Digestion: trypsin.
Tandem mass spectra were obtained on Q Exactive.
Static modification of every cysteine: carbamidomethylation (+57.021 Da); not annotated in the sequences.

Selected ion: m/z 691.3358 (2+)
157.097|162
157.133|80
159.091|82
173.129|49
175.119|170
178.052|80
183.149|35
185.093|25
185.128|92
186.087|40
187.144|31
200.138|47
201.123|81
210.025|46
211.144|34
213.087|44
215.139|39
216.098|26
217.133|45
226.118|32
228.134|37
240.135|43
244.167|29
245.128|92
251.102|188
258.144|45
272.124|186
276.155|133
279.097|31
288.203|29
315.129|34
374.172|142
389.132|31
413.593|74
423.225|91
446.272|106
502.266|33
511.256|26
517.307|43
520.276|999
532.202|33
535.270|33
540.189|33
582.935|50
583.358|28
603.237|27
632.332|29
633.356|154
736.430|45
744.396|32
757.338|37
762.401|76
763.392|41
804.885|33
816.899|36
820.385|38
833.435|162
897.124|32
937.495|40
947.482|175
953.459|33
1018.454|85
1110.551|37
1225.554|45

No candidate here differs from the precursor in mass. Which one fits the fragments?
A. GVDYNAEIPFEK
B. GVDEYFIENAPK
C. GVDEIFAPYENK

Which one? A, GVDYNAEIPFEK. Ion types: b and y; matched: 10 for A, 5 for B and 4 for C.

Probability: 99%
What each peak is:
520.276 → y(4)
251.102 → internal DY-CO
272.124 → b(3)
947.482 → y(8)
833.435 → y(7)
157.097 → b(2)
633.356 → y(5)
374.172 → internal PFE
276.155 → y(2)
245.128 → internal PF
423.225 → y(3)
762.401 → y(6)
258.144 → y(2)-H2O
217.133 → internal PF-CO
186.087 → internal NA
1110.551 → y(9)
183.149 → internal IP-CO
211.144 → internal IP
315.129 → internal NAE
532.202 → b(5)-NH3
502.266 → y(4)-H2O
744.396 → y(6)-H2O
279.097 → internal DY
603.237 → b(6)-NH3